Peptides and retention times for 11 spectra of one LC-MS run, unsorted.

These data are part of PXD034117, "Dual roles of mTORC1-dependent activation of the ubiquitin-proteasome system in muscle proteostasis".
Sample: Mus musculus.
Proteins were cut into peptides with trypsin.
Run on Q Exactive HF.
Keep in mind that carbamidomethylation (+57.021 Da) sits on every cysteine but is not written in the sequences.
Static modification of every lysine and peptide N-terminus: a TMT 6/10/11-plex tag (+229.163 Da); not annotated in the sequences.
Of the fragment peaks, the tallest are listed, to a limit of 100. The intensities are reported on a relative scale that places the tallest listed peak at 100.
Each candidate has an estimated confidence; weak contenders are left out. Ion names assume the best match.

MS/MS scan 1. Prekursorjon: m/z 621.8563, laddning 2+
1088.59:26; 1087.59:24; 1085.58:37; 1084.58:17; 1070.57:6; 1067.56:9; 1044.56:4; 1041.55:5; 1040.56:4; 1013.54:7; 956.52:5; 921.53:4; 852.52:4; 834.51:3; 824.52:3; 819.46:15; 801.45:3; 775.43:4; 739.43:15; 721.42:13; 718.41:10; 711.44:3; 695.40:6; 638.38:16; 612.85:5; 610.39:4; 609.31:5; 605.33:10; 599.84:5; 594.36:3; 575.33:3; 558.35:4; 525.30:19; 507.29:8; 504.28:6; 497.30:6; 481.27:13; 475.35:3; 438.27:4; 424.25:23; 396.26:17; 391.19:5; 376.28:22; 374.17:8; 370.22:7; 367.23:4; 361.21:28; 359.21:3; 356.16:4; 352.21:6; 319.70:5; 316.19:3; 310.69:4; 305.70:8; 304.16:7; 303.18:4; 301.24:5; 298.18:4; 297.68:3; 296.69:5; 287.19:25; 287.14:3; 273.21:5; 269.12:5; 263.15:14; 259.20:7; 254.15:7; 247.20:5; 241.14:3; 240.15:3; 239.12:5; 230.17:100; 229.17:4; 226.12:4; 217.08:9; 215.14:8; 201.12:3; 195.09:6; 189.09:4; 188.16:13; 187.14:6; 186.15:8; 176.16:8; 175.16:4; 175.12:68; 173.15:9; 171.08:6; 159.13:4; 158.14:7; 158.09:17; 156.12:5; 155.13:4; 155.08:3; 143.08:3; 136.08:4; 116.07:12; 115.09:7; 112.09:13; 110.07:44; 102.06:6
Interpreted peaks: 175.12 -> y1 +R; 304.16 -> y2 +E; 391.19 -> y3 +S; 504.28 -> y4 +L; 605.33 -> y5 +T; 718.41 -> y6 +L; 819.46 -> y7 +T; 956.52 -> y8 +H; 287.19 -> b1 +G; 424.25 -> b2 +H; 525.30 -> b3 +T; 638.38 -> b4 +L; 319.70 -> b4++; 739.43 -> b5 +T; 370.22 -> b5++; 852.52 -> b6 +L; 158.09 -> y1-NH3; 287.14 -> y2-NH3; 374.17 -> y3-NH3; 801.45 -> y7-H2O; 507.29 -> b3-H2O; 310.69 -> b4-H2O++; 721.42 -> b5-H2O; 361.21 -> b5-H2O++; 834.51 -> b6-H2O; 921.53 -> b7-H2O; 259.20 -> a1; 396.26 -> a2; 497.30 -> a3; 610.39 -> a4; 711.44 -> a5; 824.52 -> a6; 612.85 -> parent-H2O++; 187.14 -> internal-TL-CO; 189.09 -> internal-SE-CO; 201.12 -> internal-LS; 215.14 -> internal-TL; 217.08 -> internal-SE; 239.12 -> internal-HT; 298.18 -> internal-TLT-H2O; 316.19 -> internal-TLT; 102.06 -> immonium E; 110.07 -> immonium H; 112.09 -> immonium R-NH3; 230.17 -> cleaved tag
Ranking:
  GHTLTLSER, 0.99
RT (min): 27.5

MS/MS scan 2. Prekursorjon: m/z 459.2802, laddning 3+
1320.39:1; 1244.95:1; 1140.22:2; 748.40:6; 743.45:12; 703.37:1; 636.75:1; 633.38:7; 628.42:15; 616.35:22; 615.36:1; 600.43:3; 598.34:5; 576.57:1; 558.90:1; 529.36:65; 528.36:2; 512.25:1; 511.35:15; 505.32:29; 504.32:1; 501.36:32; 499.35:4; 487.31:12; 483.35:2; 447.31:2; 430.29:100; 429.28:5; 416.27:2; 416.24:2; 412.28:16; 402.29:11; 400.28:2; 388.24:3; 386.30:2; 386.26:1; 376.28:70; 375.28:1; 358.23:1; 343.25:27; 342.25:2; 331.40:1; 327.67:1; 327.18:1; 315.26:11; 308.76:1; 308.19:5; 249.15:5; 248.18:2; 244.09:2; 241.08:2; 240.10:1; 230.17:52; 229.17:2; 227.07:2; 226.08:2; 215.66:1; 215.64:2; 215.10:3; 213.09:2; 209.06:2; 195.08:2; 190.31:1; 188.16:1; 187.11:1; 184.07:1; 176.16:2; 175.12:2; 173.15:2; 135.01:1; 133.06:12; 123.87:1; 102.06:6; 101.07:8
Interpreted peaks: 376.28 -> y1 +K; 505.32 -> y2 +E; 633.38 -> y3 +Q; 748.40 -> y4 +D; 343.25 -> b1 +L; 430.29 -> b2 +S; 529.36 -> b3 +V; 628.42 -> b4 +V; 743.45 -> b5 +D; 487.31 -> y2-H2O; 615.36 -> y3-H2O; 616.35 -> y3-NH3; 308.19 -> y3-H2O++; 412.28 -> b2-H2O; 511.35 -> b3-H2O; 315.26 -> a1; 402.29 -> a2; 501.36 -> a3; 600.43 -> a4; 187.11 -> internal-SV; 215.10 -> internal-VD; 244.09 -> internal-DQ; 101.07 -> immonium Q; 102.06 -> immonium E; 230.17 -> cleaved tag
Ranking:
  LSVVDQEK, 0.99
RT (min): 43.5

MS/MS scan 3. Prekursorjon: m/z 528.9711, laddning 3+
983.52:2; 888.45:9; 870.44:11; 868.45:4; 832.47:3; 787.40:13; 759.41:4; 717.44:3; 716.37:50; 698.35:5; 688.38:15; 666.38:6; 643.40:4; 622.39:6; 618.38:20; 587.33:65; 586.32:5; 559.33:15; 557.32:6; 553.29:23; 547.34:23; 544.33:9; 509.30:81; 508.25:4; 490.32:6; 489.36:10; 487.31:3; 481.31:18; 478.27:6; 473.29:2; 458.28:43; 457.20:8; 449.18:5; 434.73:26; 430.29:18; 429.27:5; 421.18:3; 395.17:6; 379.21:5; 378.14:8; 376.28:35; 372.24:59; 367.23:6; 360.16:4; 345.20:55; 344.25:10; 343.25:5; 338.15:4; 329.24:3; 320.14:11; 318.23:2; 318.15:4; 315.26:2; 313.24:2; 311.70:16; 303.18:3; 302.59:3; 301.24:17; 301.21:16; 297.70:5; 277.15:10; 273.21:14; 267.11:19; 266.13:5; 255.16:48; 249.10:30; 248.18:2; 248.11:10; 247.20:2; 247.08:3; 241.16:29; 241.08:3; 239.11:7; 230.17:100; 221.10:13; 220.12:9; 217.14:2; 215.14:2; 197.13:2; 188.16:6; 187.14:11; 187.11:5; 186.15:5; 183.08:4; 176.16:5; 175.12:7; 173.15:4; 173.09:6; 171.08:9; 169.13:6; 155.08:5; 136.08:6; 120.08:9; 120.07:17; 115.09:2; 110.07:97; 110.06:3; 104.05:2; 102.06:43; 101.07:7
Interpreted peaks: 376.28 -> y1 +K; 490.32 -> y2 +N; 547.34 -> y3 +G; 618.38 -> y4 +A; 717.44 -> y5 +V; 832.47 -> y6 +D; 301.21 -> b1 +A; 372.24 -> b2 +A; 509.30 -> b3 +H; 255.16 -> b3++; 622.39 -> b4 +L; 311.70 -> b4++; 868.45 -> b6 +MD; 434.73 -> b6++; 473.29 -> y2-NH3; 273.21 -> a1; 344.25 -> a2; 481.31 -> a3; 360.16 -> internal-LMD; 104.05 -> immonium M; 110.07 -> immonium H; 230.17 -> cleaved tag
Ranking:
  AAHLMDVAGNK, 0.99
RT (min): 38.9

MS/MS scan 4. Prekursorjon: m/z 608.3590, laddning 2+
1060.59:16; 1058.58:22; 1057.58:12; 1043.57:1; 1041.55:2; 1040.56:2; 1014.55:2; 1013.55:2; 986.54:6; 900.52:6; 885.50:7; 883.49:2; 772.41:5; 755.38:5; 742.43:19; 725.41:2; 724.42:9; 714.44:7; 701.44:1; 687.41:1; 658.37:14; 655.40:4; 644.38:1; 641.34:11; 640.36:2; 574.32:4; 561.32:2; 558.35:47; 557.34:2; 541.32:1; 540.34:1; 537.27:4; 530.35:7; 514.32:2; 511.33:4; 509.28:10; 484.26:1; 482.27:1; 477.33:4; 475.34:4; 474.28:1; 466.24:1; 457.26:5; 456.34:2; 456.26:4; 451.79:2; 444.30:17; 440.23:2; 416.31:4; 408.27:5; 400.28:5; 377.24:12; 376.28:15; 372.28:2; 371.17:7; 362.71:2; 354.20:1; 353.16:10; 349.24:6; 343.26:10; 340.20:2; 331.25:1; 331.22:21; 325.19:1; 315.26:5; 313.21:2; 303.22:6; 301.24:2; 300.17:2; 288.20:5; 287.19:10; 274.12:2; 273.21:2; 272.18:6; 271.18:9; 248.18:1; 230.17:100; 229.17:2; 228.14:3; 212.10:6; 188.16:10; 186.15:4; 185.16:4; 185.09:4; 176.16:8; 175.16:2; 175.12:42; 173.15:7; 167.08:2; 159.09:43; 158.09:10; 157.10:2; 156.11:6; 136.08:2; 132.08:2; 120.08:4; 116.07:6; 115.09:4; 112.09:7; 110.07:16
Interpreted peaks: 175.12 -> y1 +R; 288.20 -> y2 +L; 474.28 -> y3 +W; 561.32 -> y4 +S; 658.37 -> y5 +P; 772.41 -> y6 +N; 885.50 -> y7 +L; 331.22 -> b1 +T; 444.30 -> b2 +L; 558.35 -> b3 +N; 655.40 -> b4 +P; 742.43 -> b5 +S; 158.09 -> y1-NH3; 271.18 -> y2-NH3; 457.26 -> y3-NH3; 640.36 -> y5-H2O; 641.34 -> y5-NH3; 755.38 -> y6-NH3; 540.34 -> b3-H2O; 541.32 -> b3-NH3; 724.42 -> b5-H2O; 725.41 -> b5-NH3; 303.22 -> a1; 416.31 -> a2; 530.35 -> a3; 714.44 -> a5; 157.10 -> internal-PS-CO; 167.08 -> internal-PS-H2O; 185.09 -> internal-PS; 212.10 -> internal-NP; 228.14 -> internal-LN; 272.18 -> internal-WL-CO; 274.12 -> internal-SW; 300.17 -> internal-WL; 325.19 -> internal-LNP; 353.16 -> internal-PSW-H2O; 371.17 -> internal-PSW; 484.26 -> internal-PSWL; 112.09 -> immonium R-NH3; 159.09 -> immonium W; 230.17 -> cleaved tag
Ranking:
  TLNPSWLR, 0.99
RT (min): 50.2

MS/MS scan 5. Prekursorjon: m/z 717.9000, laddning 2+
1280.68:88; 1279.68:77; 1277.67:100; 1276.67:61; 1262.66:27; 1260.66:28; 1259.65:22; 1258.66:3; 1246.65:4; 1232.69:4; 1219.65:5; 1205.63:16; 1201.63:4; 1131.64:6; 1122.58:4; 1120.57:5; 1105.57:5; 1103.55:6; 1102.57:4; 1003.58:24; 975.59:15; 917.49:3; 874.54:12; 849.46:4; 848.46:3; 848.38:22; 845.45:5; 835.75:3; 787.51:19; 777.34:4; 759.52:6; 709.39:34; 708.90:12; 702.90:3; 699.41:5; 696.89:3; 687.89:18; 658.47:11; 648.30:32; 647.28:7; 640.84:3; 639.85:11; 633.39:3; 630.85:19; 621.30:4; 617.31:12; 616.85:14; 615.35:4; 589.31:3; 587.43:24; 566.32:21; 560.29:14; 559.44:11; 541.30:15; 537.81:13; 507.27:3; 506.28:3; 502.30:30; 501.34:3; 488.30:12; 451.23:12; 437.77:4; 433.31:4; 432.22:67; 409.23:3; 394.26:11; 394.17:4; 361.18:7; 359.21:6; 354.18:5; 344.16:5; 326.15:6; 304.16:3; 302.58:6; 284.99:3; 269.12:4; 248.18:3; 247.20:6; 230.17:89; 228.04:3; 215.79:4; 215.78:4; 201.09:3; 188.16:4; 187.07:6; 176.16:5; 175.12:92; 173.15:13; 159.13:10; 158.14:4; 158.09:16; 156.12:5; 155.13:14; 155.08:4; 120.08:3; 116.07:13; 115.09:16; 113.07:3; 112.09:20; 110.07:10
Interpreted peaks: 175.12 -> y1 +R; 304.16 -> y2 +E; 361.18 -> y3 +G; 432.22 -> y4 +A; 648.30 -> y6 +SE; 777.34 -> y7 +E; 848.38 -> y8 +A; 587.43 -> b1 +K; 658.47 -> b2 +A; 787.51 -> b3 +E; 874.54 -> b4 +S; 437.77 -> b4++; 1003.58 -> b5 +E; 502.30 -> b5++; 537.81 -> b6++ +A; 1131.64 -> b7 +G; 566.32 -> b7++; 630.85 -> b8++ +E; 158.09 -> y1-NH3; 344.16 -> y3-NH3; 559.44 -> a1; 759.52 -> a3; 975.59 -> a5; 708.90 -> parent-H2O++; 709.39 -> parent-NH3++; 112.09 -> immonium R-NH3; 230.17 -> cleaved tag
Ranking:
  KAESEAGER, 0.90
RT (min): 16.3

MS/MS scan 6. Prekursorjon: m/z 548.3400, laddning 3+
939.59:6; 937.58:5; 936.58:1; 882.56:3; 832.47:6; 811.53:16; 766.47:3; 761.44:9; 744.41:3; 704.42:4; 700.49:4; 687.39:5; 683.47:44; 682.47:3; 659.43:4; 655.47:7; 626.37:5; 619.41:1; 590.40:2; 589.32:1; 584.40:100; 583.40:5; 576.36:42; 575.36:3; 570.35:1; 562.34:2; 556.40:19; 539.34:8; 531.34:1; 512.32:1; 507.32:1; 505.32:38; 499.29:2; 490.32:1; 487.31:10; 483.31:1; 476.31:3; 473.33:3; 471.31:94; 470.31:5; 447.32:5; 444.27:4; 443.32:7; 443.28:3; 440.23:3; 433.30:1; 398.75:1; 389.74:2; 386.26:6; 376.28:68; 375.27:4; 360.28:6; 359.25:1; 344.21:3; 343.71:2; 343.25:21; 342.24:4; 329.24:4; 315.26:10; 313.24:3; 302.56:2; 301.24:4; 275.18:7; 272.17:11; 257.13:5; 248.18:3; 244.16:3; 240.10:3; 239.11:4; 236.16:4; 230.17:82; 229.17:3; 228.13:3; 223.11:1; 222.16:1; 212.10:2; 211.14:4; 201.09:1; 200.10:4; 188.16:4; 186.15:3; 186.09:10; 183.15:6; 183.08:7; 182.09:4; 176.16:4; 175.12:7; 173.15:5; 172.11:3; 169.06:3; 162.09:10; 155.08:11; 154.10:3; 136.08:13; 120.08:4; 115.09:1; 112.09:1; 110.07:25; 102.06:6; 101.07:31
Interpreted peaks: 376.28 -> y1 +K; 505.32 -> y2 +E; 576.36 -> y3 +A; 704.42 -> y4 +Q; 761.44 -> y5 +G; 832.47 -> y6 +A; 343.25 -> b1 +L; 471.31 -> b2 +Q; 584.40 -> b3 +L; 683.47 -> b4 +V; 811.53 -> b5 +Q; 882.56 -> b6 +A; 939.59 -> b7 +G; 359.25 -> y1-NH3; 487.31 -> y2-H2O; 244.16 -> y2-H2O++; 687.39 -> y4-NH3; 343.71 -> y4-H2O++; 744.41 -> y5-NH3; 315.26 -> a1; 443.32 -> a2; 556.40 -> a3; 655.47 -> a4; 172.11 -> internal-QA-CO; 183.08 -> internal-AE-H2O; 186.09 -> internal-GQ; 200.10 -> internal-QA; 201.09 -> internal-AE; 228.13 -> internal-VQ; 257.13 -> internal-QAG; 101.07 -> immonium Q; 102.06 -> immonium E; 230.17 -> cleaved tag
Ranking:
  LQLVQAGQAEK, 0.90
RT (min): 48.3

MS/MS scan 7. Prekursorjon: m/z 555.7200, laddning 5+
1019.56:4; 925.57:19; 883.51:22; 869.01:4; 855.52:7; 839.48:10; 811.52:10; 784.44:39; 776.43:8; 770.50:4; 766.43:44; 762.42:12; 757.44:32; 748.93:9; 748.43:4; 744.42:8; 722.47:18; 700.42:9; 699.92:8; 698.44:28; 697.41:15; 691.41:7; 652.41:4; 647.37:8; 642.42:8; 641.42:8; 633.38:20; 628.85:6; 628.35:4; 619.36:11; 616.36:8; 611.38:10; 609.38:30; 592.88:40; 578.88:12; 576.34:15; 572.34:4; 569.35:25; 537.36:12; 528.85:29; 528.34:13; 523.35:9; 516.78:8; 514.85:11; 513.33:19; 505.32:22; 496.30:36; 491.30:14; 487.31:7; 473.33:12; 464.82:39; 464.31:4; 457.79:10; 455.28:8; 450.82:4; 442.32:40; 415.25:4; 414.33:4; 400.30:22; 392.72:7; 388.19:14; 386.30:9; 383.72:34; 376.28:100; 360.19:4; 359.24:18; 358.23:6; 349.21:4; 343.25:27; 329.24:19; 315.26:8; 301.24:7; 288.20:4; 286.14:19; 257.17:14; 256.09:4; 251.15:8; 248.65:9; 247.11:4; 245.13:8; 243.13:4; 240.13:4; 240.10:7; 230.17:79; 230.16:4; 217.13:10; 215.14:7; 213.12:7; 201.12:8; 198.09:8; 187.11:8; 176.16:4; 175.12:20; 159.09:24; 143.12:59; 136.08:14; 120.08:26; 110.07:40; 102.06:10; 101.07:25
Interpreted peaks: 376.28 -> y1 +K; 505.32 -> y2 +E; 633.38 -> y3 +Q; 762.42 -> y4 +E; 1019.56 -> y7 +GSL; 329.24 -> b1 +V; 400.30 -> b3++ +KL; 464.82 -> b4++ +E; 528.85 -> b5++ +Q; 592.88 -> b6++ +Q; 642.42 -> b7++ +V; 699.92 -> b8++ +D; 757.44 -> b9++ +D; 487.31 -> y2-H2O; 616.36 -> y3-NH3; 744.42 -> y4-H2O; 691.41 -> b8-NH3++; 748.43 -> b9-H2O++; 748.93 -> b9-NH3++; 301.24 -> a1; 101.07 -> immonium Q; 102.06 -> immonium E; 230.17 -> cleaved tag; 700.42 -> b8++ 13C
Ranking:
  VKLEQQVDDLEGSLEQEK, 0.90
RT (min): 67.1

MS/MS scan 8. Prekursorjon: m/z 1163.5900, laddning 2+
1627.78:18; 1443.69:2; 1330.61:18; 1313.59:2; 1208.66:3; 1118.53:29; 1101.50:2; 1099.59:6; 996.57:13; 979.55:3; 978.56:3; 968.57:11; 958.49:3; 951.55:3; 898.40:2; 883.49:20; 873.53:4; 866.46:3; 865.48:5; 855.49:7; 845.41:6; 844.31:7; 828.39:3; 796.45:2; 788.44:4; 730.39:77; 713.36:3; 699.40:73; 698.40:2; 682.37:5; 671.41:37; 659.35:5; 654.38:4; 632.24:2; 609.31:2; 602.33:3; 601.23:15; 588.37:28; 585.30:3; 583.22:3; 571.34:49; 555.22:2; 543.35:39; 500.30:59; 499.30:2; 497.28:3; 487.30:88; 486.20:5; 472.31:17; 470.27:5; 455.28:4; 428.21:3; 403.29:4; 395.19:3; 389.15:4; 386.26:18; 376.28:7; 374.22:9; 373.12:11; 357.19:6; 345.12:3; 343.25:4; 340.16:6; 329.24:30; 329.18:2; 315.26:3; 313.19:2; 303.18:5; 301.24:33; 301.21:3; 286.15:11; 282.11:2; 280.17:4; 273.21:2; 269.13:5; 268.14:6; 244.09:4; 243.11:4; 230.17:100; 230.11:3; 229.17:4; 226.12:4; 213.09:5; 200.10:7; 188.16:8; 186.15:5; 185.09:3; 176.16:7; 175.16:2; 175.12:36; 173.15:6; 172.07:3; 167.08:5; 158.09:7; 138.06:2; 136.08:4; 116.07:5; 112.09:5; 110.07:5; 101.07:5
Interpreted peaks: 175.12 -> y1 +R; 303.18 -> y2 +Q; 374.22 -> y3 +A; 487.30 -> y4 +L; 602.33 -> y5 +D; 659.35 -> y6 +G; 730.39 -> y7 +A; 845.41 -> y8 +D; 958.49 -> y9 +L; 1118.53 -> y10 +C; 1330.61 -> y12 +PD; 1443.69 -> y13 +L; 1627.78 -> y15 +PS; 329.24 -> b1 +V; 386.26 -> b2 +G; 500.30 -> b3 +N; 571.34 -> b4 +A; 699.40 -> b5 +Q; 796.45 -> b6 +P; 883.49 -> b7 +S; 996.57 -> b8 +L; 1208.66 -> b10 +PD; 158.09 -> y1-NH3; 286.15 -> y2-NH3; 357.19 -> y3-NH3; 470.27 -> y4-NH3; 585.30 -> y5-NH3; 713.36 -> y7-NH3; 828.39 -> y8-NH3; 1101.50 -> y10-NH3; 1313.59 -> y12-NH3; 682.37 -> b5-NH3; 865.48 -> b7-H2O; 866.46 -> b7-NH3; 978.56 -> b8-H2O; 979.55 -> b8-NH3; 301.24 -> a1; 472.31 -> a3; 543.35 -> a4; 671.41 -> a5; 855.49 -> a7; 968.57 -> a8; 167.08 -> internal-PS-H2O; 172.07 -> internal-GN; 185.09 -> internal-PS; 200.10 -> internal-AQ; 213.09 -> internal-PD; 226.12 -> internal-QP; 243.11 -> internal-GNA; 244.09 -> internal-DAG; 313.19 -> internal-LAQ; 373.12 -> internal-PDC; 389.15 -> internal-DCL; 428.21 -> internal-DLAQ; 486.20 -> internal-LPDC; 601.23 -> internal-PDCLD; 101.07 -> immonium Q; 112.09 -> immonium R-NH3; 230.17 -> cleaved tag
Ranking:
  VGNAQPSLPDCLDAGDLAQR, 0.99
RT (min): 59.3

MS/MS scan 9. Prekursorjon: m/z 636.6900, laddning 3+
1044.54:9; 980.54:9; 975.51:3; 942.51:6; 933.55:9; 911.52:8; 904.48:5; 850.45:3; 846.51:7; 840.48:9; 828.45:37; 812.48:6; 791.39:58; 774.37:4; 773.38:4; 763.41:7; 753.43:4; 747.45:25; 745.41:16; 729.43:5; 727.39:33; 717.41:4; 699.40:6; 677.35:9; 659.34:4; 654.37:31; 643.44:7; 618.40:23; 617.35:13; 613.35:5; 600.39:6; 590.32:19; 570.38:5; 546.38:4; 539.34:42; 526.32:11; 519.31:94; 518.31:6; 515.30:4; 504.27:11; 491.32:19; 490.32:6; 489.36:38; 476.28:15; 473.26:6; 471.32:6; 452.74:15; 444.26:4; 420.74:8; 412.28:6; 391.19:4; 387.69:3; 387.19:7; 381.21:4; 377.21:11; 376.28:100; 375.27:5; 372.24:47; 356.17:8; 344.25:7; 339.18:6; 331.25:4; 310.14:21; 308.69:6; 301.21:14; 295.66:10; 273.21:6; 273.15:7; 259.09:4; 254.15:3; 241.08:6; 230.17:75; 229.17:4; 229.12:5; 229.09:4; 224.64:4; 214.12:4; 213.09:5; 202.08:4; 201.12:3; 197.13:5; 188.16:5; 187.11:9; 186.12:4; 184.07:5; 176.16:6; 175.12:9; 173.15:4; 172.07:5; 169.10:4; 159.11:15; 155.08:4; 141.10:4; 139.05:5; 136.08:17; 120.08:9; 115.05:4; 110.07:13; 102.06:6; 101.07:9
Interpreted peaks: 376.28 -> y1 +K; 489.36 -> y2 +L; 618.40 -> y3 +E; 747.45 -> y4 +E; 846.51 -> y5 +V; 933.55 -> y6 +S; 377.21 -> b1 +M(+15.99); 476.28 -> b2 +V; 590.32 -> b3 +N; 677.35 -> b4 +S; 791.39 -> b5 +N; 904.48 -> b6 +L; 975.51 -> b7 +A; 600.39 -> y3-H2O; 729.43 -> y4-H2O; 412.28 -> b2-CH4SO; 526.32 -> b3-CH4SO; 613.35 -> b4-CH4SO; 659.34 -> b4-H2O; 727.39 -> b5-CH4SO; 773.38 -> b5-H2O; 774.37 -> b5-NH3; 840.48 -> b6-CH4SO; 911.52 -> b7-CH4SO; 1044.54 -> b8-H2O; 102.06 -> immonium E; 230.17 -> cleaved tag
Ranking:
  M(+15.99)VNSNLASVEELK, 0.99
RT (min): 56.4

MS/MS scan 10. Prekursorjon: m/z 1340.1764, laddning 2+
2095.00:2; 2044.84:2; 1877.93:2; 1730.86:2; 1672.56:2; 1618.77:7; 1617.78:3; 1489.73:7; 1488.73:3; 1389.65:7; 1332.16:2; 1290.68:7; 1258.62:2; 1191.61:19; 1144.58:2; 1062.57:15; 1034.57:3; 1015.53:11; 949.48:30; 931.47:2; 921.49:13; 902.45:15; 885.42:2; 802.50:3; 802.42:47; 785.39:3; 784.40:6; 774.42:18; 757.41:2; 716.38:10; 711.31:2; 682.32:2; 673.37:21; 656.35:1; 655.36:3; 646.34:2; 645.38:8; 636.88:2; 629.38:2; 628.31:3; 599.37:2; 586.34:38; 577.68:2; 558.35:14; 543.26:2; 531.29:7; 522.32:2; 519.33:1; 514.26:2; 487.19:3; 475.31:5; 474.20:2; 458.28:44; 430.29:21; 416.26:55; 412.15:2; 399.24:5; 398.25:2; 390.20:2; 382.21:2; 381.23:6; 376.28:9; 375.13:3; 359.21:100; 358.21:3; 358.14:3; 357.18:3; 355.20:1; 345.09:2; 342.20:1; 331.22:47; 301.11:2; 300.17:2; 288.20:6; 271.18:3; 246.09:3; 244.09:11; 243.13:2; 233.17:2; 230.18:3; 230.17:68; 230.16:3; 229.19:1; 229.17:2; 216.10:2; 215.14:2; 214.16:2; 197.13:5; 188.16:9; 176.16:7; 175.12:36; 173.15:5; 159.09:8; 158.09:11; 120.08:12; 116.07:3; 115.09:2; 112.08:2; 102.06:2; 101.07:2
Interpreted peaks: 175.12 -> y1 +R; 288.20 -> y2 +I; 416.26 -> y3 +Q; 531.29 -> y4 +D; 716.38 -> y6 +AN; 902.45 -> y7 +W; 1015.53 -> y8 +I; 1144.58 -> y9 +E; 1258.62 -> y10 +N; 1389.65 -> y11 +M; 1488.73 -> y12 +V; 1617.78 -> y13 +E; 1730.86 -> y14 +I; 1877.93 -> y15 +F; 359.21 -> b1 +E; 458.28 -> b2 +V; 586.34 -> b3 +Q; 673.37 -> b4 +S; 802.42 -> b5 +E; 949.48 -> b6 +F; 1062.57 -> b7 +I; 1191.61 -> b8 +E; 1290.68 -> b9 +V; 158.09 -> y1-NH3; 271.18 -> y2-NH3; 398.25 -> y3-H2O; 399.24 -> y3-NH3; 514.26 -> y4-NH3; 628.31 -> y5-NH3; 885.42 -> y7-NH3; 655.36 -> b4-H2O; 656.35 -> b4-NH3; 784.40 -> b5-H2O; 785.39 -> b5-NH3; 931.47 -> b6-H2O; 331.22 -> a1; 430.29 -> a2; 558.35 -> a3; 645.38 -> a4; 774.42 -> a5; 921.49 -> a6; 1034.57 -> a7; 215.14 -> internal-IE-CO; 216.10 -> internal-QS; 243.13 -> internal-IE; 244.09 -> internal-NE; 246.09 -> internal-MN; 300.17 -> internal-IW; 301.11 -> internal-AND; 342.20 -> internal-IEV; 357.18 -> internal-NEI; 358.14 -> internal-NDQ; 375.13 -> internal-MNE; 390.20 -> internal-EFI; 474.20 -> internal-EVMN; 487.19 -> internal-WAND; 543.26 -> internal-NEIW; 101.07 -> immonium Q; 102.06 -> immonium E; 120.08 -> immonium F; 159.09 -> immonium W; 230.17 -> cleaved tag
Ranking:
  EVQSEFIEVMNEIWANDQIR, 0.99
RT (min): 96.8

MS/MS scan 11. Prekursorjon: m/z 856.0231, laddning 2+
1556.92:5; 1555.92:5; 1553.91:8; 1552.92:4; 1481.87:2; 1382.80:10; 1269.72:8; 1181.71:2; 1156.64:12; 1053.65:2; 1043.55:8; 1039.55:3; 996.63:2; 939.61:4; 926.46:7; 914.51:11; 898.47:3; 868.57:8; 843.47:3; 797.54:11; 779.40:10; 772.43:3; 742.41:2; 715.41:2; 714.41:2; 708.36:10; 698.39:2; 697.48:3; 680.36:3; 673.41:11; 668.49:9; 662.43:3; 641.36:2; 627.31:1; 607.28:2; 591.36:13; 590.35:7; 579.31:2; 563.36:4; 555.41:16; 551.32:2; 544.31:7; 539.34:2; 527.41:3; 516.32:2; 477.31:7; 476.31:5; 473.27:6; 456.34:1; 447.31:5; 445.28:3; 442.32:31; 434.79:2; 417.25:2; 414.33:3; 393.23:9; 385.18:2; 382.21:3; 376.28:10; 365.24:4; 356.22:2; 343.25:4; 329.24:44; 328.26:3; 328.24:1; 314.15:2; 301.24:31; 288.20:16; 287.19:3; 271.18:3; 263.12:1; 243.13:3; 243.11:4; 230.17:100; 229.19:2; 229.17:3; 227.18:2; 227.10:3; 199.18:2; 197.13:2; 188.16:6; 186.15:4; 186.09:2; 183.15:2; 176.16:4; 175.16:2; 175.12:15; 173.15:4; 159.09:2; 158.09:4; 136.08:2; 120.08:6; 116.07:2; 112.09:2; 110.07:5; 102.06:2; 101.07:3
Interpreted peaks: 175.12 -> y1 +R; 288.20 -> y2 +L; 417.25 -> y3 +E; 715.41 -> y6 +GQI; 772.43 -> y7 +G; 843.47 -> y8 +A; 914.51 -> y9 +A; 1043.55 -> y10 +E; 1156.64 -> y11 +L; 1269.72 -> y12 +I; 1382.80 -> y13 +L; 329.24 -> b1 +V; 442.32 -> b2 +L; 555.41 -> b3 +I; 668.49 -> b4 +L; 797.54 -> b5 +E; 868.57 -> b6 +A; 939.61 -> b7 +A; 996.63 -> b8 +G; 1053.65 -> b9 +G; 1181.71 -> b10 +Q; 158.09 -> y1-NH3; 271.18 -> y2-NH3; 641.36 -> y5-NH3; 698.39 -> y6-NH3; 301.24 -> a1; 414.33 -> a2; 527.41 -> a3; 186.09 -> internal-GQ; 199.18 -> internal-LI-CO; 227.18 -> internal-LI; 243.11 -> internal-GGQ; 243.13 -> internal-LE; 314.15 -> internal-AGGQ; 356.22 -> internal-ILE; 101.07 -> immonium Q; 102.06 -> immonium E; 112.09 -> immonium R-NH3; 230.17 -> cleaved tag
Ranking:
  VLILEAAGGQIELR, 0.99
RT (min): 80.7